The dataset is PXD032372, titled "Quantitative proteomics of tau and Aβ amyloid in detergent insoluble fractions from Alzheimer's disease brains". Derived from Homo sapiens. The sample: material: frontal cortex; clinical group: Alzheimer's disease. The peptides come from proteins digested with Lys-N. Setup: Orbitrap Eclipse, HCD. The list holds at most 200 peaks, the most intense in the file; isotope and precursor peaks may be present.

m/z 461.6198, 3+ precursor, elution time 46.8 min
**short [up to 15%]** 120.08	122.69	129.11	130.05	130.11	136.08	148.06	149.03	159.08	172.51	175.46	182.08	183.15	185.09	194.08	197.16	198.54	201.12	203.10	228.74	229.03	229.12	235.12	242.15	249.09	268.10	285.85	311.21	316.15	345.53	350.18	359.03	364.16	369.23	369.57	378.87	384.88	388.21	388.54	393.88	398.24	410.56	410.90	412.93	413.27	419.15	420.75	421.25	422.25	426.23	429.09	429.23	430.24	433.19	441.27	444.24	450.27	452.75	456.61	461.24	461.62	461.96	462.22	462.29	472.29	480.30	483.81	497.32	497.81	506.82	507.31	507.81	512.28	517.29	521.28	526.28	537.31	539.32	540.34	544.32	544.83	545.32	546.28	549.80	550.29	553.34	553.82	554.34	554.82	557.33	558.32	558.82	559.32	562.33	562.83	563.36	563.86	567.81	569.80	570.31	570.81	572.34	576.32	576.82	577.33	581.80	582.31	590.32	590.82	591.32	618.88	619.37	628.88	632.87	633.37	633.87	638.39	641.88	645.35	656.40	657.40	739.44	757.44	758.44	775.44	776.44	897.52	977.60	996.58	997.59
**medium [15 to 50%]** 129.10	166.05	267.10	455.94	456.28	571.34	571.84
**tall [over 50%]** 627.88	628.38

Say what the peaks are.
129.11 -> imm. R, 130.05 -> y1-H2O+, 148.06 -> y1+, 242.15 -> internal-IQ, 455.94 -> p-NH3+++, 456.28 -> p-NH3+++ M+1, 456.61 -> p-NH3+++ M+2, 461.62 -> p+++, 461.96 -> p+++ M+1, 462.29 -> p+++ M+2, 507.31 -> y8++, 507.81 -> y8++ M+1, 546.28 -> y4+, 553.34 -> b9-NH3++, 562.33 -> y9-H2O++, 562.83 -> y9-NH3++, 571.34 -> y9++, 571.84 -> y9++ M+1, 572.34 -> y9++ M+2, 618.88 -> y10-H2O++, 619.37 -> y10-NH3++, 627.88 -> y10++, 628.38 -> y10++ M+1, 628.88 -> y10++ M+2, 645.35 -> y5+, 758.44 -> y6+, 897.52 -> y7-NH3+, 996.58 -> y8-NH3+, 997.59 -> y8-NH3+ M+1

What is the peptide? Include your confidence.
KIQVRLVRELE
Probability: 0.99
Runners-up: -

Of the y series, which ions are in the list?
y1, y4, y5, y6, y8, y9 and y10.

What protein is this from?
Small ribosomal subunit protein eS7 (RPS7, P62081), residues 74 to 84.

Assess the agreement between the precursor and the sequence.
Theoretical m/z 461.6208; mass error -2.1 ppm.